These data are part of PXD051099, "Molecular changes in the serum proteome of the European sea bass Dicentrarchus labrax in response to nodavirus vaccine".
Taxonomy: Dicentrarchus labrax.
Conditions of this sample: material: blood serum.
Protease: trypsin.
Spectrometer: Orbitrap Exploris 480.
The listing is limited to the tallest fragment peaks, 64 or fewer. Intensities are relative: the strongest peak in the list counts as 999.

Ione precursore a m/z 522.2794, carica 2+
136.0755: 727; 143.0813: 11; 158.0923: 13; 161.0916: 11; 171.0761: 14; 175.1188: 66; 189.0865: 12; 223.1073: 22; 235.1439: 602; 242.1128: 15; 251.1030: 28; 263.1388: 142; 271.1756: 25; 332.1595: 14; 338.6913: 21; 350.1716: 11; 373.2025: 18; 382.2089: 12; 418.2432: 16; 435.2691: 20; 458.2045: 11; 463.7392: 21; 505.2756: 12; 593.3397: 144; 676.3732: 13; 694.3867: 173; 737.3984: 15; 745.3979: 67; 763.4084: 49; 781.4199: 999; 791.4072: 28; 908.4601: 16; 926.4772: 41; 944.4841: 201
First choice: VYSTASFLR
Confidence in the match: 0.99
Modifications: none
Molecular formula: C48H74N12O14
Error: -0.5 ppm
Matched intensity: 95%
Backbone bonds with an ion: 6 of 8
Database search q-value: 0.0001
Protein match: Ig-like domain-containing protein (A0A8C4IS96)
Location: 297-305
Protein's organism: Dicentrarchus labrax
Measured neutral mass: 1042.544 Da
Residues the ladder does not order: A5-S6, F7-L8
Interpreted peaks: y1 = 175.1188, y3 = 435.2691, y5 = 593.3397, y6 = 694.3867, y7 = 781.4199, y8 = 944.4841, b2 = 263.1388, b3 = 350.1716, y1-NH3 = 158.0923, y2-NH3 = 271.1756, y3-NH3 = 418.2432, y4-NH3 = 505.2756, y6-H2O = 676.3732, y6-H2O 2+ = 338.6913, y7-H2O = 763.4084, y7-H2O 2+ = 382.2089, y8-H2O = 926.4772, y8-H2O 2+ = 463.7392, b3-H2O = 332.1595, a2 = 235.1439, internal ST-CO = 161.0916, internal ST-H2O = 171.0761, internal ST = 189.0865, internal YS-CO = 223.1073, internal YS = 251.1030, Imm-Y = 136.0755